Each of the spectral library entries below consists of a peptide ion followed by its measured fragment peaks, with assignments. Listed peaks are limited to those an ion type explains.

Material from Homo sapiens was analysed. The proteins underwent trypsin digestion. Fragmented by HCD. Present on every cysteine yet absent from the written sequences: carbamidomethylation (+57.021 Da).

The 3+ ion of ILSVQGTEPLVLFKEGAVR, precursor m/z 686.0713
#1 '101.07' '15' "Q immonium"
#2 '102.06' '8' "E immonium"
#3 '120.08' '27' "F immonium"
#4 '159.11' '41' "SV-CO internal"
#5 '173.13' '11' "LS-CO internal"
#6 '175.12' '11' "y1"
#7 '183.15' '6' "PL-CO internal"
#8 '185.17' '11' "LV-CO internal"
#9 '187.11' '22' "SV internal"
#10 '199.18' '100' "a2"
#11 '201.13' '17' "LS internal"
#12 '211.15' '9' "PL internal"
#13 '213.16' '7' "LV internal"
#14 '227.18' '61' "b2"
#15 '228.14' '17' "VQ internal"
#16 '296.20' '43' "b3-H2O"
#17 '314.21' '29' "b3"
#18 '315.17' '14' "SVQ internal"
#19 '395.27' '15' "b4-H2O"
#20 '402.25' '14' "y4"
#21 '531.29' '15' "y5"
#22 '614.88' '52' "y11 2+"
#23 '659.39' '20' "y6"
#24 '758.44' '68' "y14 2+"
#25 '758.94' '69' "y14 2+ iso1"
#26 '806.46' '33' "y7"
#27 '813.46' '21' "y15-H2O 2+"
#28 '813.96' '53' "y15-NH3 2+"
#29 '822.47' '45' "y15 2+"
#30 '822.97' '51' "y15 2+ iso1"
#31 '872.00' '12' "y16 2+"
#32 '915.52' '49' "y17 2+"
#33 '919.54' '47' "y8"
#34 '1018.62' '18' "y9"
#35 '1228.75' '67' "y11"
#36 '1357.79' '10' "y12"
#37 '1515.86' '10' "y14"
#38 '1516.87' '10' "y14 iso1"
Confidence: 0.99

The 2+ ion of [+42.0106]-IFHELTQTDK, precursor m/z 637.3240
#1 '101.07' '9' "Q immonium"
#2 '102.05' '12' "E immonium"
#3 '110.07' '58' "H immonium"
#4 '120.08' '21' "F immonium"
#5 '128.11' '78' "a1"
#6 '129.10' '27' "y1-H2O"
#7 '130.09' '12' "y1-NH3"
#8 '147.11' '34' "y1"
#9 '243.13' '9' "EL internal"
#10 '262.14' '23' "y2"
#11 '267.11' '7' "HE internal"
#12 '275.18' '42' "a2"
#13 '285.13' '6' "FH internal"
#14 '285.16' '31' "b2-H2O"
#15 '303.17' '11' "b2"
#16 '363.19' '17' "y3"
#17 '383.20' '5' "b6-H2O 2+"
#18 '440.23' '15' "b3"
#19 '477.24' '6' "y8-H2O 2+"
#20 '486.24' '76' "y8 2+"
#21 '559.78' '25' "y9 2+"
#22 '569.27' '20' "b4"
#23 '592.29' '21' "y5"
#24 '628.32' '16' "precursor-H2O 2+"
#25 '705.38' '33' "y6"
#26 '816.42' '8' "y7-H2O"
#27 '834.42' '62' "y7"
#28 '953.48' '13' "y8-H2O"
#29 '971.48' '100' "y8"
#30 '1118.55' '21' "y9"
Confidence: 0.99

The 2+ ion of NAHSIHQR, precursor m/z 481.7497
#1 '101.07' '3' "Q immonium"
#2 '110.07' '100' "H immonium"
#3 '112.09' '3' "R-NH3 immonium"
#4 '158.09' '24' "a2"
#5 '175.12' '19' "y1"
#6 '186.09' '5' "b2"
#7 '209.10' '3' "AH internal"
#8 '225.10' '9' "HS internal"
#9 '303.18' '14' "y2"
#10 '305.14' '20' "b3-H2O"
#11 '306.12' '6' "b3-NH3"
#12 '323.15' '17' "b3"
#13 '338.18' '4' "HSI internal"
#14 '380.20' '33' "y6-H2O 2+"
#15 '389.21' '68' "y6 2+"
#16 '394.69' '4' "b7 2+"
#17 '410.18' '6' "b4"
#18 '424.73' '5' "y7 2+"
#19 '440.23' '26' "y3"
#20 '472.74' '4' "precursor-H2O 2+"
#21 '473.24' '23' "precursor-NH3 2+"
#22 '553.32' '27' "y4"
#23 '622.34' '3' "y5-H2O"
#24 '623.33' '10' "y5-NH3"
#25 '640.35' '88' "y5"
#26 '777.41' '28' "y6"
Confidence: 0.99

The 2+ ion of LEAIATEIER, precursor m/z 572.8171
#1 '155.08' '1' "AT-H2O internal"
#2 '157.13' '13' "AI-CO internal"
#3 '173.09' '2' "AT internal"
#4 '175.12' '14' "y1"
#5 '185.13' '7' "AI internal"
#6 '201.09' '5' "EA internal"
#7 '215.14' '57' "a2"
#8 '231.10' '2' "TE internal"
#9 '243.13' '66' "b2"
#10 '256.16' '2' "AIA internal"
#11 '284.13' '2' "ATE-H2O internal"
#12 '296.16' '3' "b3-H2O"
#13 '302.14' '1' "ATE internal"
#14 '314.17' '52' "b3"
#15 '385.21' '5' "EAIA internal"
#16 '399.26' '6' "a4"
#17 '417.25' '7' "y3"
#18 '427.26' '3' "b4"
#19 '546.29' '10' "y4"
#20 '647.34' '41' "y5"
#21 '700.37' '6' "y6-H2O"
#22 '718.38' '100' "y6"
#23 '831.46' '37' "y7"
#24 '902.50' '97' "y8"
#25 '1013.53' '2' "y9-H2O"
#26 '1031.53' '16' "y9"
Confidence: 0.99